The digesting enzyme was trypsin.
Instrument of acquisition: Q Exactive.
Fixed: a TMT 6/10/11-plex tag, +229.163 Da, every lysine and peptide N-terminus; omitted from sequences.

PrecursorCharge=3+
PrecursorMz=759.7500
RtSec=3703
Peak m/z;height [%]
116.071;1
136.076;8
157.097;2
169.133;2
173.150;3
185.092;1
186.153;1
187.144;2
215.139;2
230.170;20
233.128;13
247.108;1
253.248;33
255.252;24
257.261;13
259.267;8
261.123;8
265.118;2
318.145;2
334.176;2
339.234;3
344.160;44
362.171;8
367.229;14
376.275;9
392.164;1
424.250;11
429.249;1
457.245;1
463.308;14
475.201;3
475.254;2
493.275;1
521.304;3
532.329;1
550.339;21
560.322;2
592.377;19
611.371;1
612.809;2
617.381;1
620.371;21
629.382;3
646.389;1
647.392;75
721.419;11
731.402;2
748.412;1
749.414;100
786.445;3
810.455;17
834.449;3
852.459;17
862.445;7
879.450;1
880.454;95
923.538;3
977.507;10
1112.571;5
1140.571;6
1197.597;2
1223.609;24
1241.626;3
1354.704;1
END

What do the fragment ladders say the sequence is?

The uncharged mass of the precursor at m/z 759.7500 (3+) is 2276.228 Da.

y series, read from the C-terminus, beginning at water plus a proton (19.018):
y1 376.275: +357.257 = K(+229.16)
y2 463.308: +87.033 = S
y3 550.339: +87.031 = S
y4 647.392: +97.053 = P
y5 810.455: +163.063 = Y
y6 923.538: +113.083 = L/I
Last y -> MH+ (whole peptide): 1353.70 = an unresolved gap

Series: b; read from: N-terminus; start: a proton (1.007):
b1 367.229: +366.222 = H with the terminal +229.16
b2 424.250: +57.021 = G
b3 521.304: +97.054 = P
b4 620.371: +99.067 = V
b5 749.414: +129.043 = E
b6 880.454: +131.040 = M
b7 977.507: +97.053 = P
b8 1140.571: +163.064 = Y
b9 1241.626: +101.055 = T
b10 1354.704: +113.078 = L/I

HGPVEMPYTLLYPSSK is the matched peptide, and its calculated mass is 2276.228 Da. The ladders do not distinguish L from I.

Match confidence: confident, 99%
Peak labels: Y immonium 136.08; int(PS-28) 157.10; int(PS) 185.09; int(TL-28) 187.14; int(TL) 215.14; whole tag 230.17; int(PY-28) 233.13; int(YT-18) 247.11; int(PY) 261.12; int(YT) 265.12; a1 339.23; int(PYT-18) 344.16; int(PYT) 362.17; b1 367.23; y1 376.28; int(MPY) 392.16; b2 424.25; y2 463.31; int(PYTL) 475.25; b3 521.30; y3-18 532.33; y3 550.34; a4 592.38; b4 620.37; y4-18 629.38; y4 647.39; a5 721.42; b5-18 731.40; b5 749.41; y5 810.46; a6 852.46; b6-18 862.45; b6 880.45; y6 923.54; b7 977.51; a8 1112.57; b8 1140.57; b9-18 1223.61; b9 1241.63; b10 1354.70